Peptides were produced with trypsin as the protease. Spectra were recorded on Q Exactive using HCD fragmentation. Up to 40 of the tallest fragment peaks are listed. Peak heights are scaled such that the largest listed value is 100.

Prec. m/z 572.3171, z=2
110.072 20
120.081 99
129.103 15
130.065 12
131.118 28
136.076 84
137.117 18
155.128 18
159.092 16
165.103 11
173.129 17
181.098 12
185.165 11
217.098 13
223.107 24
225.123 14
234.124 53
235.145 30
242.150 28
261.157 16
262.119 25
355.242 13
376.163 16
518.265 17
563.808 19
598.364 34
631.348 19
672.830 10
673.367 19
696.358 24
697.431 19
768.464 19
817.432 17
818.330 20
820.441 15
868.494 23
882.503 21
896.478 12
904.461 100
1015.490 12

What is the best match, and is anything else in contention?
NFNAVGSVLSK[+8.0142]
P(correct): 99%

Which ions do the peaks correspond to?
155.128 [y1]; 355.242 [y3]; 598.364 [y6]; 697.431 [y7]; 768.464 [y8]; 882.503 [y9]; 262.119 [b2]; 376.163 [b3]; 137.117 [y1-H2O]; 234.124 [a2]; 563.808 [p-NH3++]; 120.081 [F immonium]